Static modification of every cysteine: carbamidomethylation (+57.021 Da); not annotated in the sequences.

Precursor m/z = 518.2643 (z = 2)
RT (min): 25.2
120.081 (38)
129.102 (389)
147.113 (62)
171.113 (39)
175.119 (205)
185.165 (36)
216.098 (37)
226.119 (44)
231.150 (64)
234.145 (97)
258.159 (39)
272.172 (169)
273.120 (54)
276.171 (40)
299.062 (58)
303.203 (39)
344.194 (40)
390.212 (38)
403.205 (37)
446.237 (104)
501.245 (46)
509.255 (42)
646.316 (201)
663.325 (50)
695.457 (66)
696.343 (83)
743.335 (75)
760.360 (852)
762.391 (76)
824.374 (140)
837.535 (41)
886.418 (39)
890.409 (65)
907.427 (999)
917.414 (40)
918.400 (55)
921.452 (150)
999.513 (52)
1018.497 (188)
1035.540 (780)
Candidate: KFNEAAAER (confidence 99%)
Calculated mass: 1034.5145 Da; Error: -0.4 ppm; Matched intensity: 48%; Bond coverage: 5 of 8; Source protein: C2HC/C3H-type domain-containing protein (g.35379, A0A1B6F175); Position in protein: 340-348; Order taken from the database: E4-A5, A6-E8
Explained peaks: 120.08 Imm-F, 175.12 y1, 258.16 b2-H2O, 276.17 b2, 390.21 b3, 446.24 y4, 501.25 b4-H2O, 509.26 precursor-H2O^2, 646.32 y6, 743.34 y7-NH3, 760.36 y7, 890.41 y8-NH3, 907.43 y8

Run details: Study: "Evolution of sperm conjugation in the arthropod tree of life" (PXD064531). Sample details: organism: Cuerna striata; material: spermatostyles (pooled from several males); extract: SDS-PAGE gel slice, in-gel tryptic digest; fraction: gel slice 3. Protein digestion was performed with trypsin. For these measurements the instrument was Orbitrap Fusion Lumos.